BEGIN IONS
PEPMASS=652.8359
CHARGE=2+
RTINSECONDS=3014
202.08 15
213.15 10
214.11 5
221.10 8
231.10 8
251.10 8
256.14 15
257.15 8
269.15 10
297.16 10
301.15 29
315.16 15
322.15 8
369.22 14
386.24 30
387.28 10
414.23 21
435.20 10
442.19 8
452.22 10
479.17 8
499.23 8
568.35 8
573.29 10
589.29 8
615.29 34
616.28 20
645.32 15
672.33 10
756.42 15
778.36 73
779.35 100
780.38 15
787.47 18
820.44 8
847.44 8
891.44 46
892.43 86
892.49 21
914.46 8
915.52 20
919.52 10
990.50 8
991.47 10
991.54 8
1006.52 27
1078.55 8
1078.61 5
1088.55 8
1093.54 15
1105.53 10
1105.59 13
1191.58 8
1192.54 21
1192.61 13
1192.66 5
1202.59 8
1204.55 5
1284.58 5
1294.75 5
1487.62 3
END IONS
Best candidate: LSNVIYYNYR
Match probability: 0.99
Other candidates: -
Modifications: none
Precursor error: +0.9 ppm
Intensity explained: 24%
Bonds covered: 6 of 9
Neutral mass: 1303.657 Da
Fragment assignments: 778.36: y5 | 891.44: y6 | 615.29: y4 | 301.15: int(SNV) | 414.23: b4 | 452.22: y3 | 435.20: y3-NH3 | 990.50: y7 | 1191.58: y9

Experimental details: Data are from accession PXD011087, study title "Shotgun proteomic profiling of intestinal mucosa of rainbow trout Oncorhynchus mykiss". The sample was prepared from Oncorhynchus mykiss. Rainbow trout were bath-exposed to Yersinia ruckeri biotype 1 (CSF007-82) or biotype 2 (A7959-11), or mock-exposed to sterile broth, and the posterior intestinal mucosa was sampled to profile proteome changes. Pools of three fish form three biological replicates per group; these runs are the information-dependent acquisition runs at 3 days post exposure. Conditions of this sample: material: posterior intestinal mucosa; treatment: Yersinia ruckeri biotype 2 (A7959-11) bath exposure; time: 3 days post exposure; extract: FASP tryptic digest. Digestion protease: trypsin. For these measurements the instrument was TripleTOF 5600.